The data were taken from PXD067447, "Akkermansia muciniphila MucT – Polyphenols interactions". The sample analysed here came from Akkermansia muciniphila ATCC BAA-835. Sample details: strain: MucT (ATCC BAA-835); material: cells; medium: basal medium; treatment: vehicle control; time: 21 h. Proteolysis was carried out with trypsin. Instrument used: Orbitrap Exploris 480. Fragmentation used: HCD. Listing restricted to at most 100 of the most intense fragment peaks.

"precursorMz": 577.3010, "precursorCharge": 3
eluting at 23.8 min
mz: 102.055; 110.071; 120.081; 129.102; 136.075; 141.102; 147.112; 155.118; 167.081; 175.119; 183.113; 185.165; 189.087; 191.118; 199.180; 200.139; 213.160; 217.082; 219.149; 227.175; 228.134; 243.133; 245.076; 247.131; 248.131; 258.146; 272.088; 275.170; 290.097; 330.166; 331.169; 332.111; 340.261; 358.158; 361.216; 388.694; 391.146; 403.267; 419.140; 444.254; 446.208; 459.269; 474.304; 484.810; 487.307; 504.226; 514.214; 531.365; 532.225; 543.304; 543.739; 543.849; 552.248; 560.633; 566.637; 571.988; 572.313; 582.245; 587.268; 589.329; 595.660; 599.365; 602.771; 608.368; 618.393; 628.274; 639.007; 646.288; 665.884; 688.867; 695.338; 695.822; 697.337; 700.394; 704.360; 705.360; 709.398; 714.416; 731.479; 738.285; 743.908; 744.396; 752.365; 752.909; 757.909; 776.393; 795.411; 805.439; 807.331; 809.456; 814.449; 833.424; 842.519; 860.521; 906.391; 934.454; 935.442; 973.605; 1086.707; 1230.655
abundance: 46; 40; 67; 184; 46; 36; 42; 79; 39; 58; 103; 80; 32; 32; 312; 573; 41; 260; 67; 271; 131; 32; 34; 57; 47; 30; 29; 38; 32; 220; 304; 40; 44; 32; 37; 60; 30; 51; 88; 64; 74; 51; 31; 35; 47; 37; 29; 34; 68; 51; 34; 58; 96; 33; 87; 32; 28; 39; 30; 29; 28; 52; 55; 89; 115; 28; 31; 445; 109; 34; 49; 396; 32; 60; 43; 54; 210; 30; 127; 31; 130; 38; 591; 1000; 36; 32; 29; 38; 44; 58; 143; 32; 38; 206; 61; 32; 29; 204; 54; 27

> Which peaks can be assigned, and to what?
175.119	y1 +R
388.694	y6^2
446.208	y7^2 +D
552.248	y9^2 +PD
602.771	y10^2 +T
646.288	y11^2 +S
695.822	y12^2 +V
752.365	y13^2 +I
227.175	b2 +LI
340.261	b3 +I
543.739	y9-17^2
704.360	b13-17^2
199.180	a2
102.055	immonium E

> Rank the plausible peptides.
{"LIIVSTPDDEARNMR": "very high, 99%"}
Probably co-isolated: NLSSDELLELSKKQK, 3+, precursor 577.99. Ions: y1 147.112, b2 228.134, y2 275.170, y3 403.267, y4 531.365, y5 618.393, y6 731.479, y7 860.521, y8 973.605